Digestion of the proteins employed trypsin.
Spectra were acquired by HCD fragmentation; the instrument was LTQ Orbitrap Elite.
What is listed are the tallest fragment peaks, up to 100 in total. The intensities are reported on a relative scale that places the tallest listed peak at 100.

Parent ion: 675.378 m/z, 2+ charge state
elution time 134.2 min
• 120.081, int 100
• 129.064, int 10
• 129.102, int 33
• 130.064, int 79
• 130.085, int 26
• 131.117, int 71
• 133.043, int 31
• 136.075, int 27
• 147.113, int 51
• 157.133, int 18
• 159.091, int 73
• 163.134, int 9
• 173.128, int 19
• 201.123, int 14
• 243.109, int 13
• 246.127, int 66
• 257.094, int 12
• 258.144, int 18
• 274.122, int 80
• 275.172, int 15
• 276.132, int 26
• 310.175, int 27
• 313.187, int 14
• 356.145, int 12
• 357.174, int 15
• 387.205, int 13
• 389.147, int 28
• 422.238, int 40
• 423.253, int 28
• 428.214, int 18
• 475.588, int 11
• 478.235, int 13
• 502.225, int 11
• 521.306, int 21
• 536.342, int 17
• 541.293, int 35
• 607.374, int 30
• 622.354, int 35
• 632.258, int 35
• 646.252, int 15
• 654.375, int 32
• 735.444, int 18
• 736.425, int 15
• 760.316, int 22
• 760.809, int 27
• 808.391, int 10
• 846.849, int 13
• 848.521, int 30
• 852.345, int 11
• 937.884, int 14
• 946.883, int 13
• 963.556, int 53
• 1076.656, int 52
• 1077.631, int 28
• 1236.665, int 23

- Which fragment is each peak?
  147.113	y1
310.175	y2
423.253	y3
536.342	y4
607.374	y5
735.444	y6
848.521	y7
963.556	y8
1236.665	y10
274.122	b2
387.205	b3
502.225	b4
129.102	y1-18
130.085	y1-17
246.127	a2
313.187	LQA internal
357.174	DLQ internal
389.147	C[Carbamidomethyl]LD internal
428.214	DLQA internal
133.043	imm(C(cam))
136.075	imm(Y)

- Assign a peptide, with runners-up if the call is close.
  IC[Carbamidomethyl]LDLQALLYK (very high)

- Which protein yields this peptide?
  Platelet factor 4 variant (PF4V1, P10720), residues 85 to 95.

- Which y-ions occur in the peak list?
  y1, y2, y3, y4, y5, y6, y7, y8 and y10.

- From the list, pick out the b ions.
  b2, b3 and b4.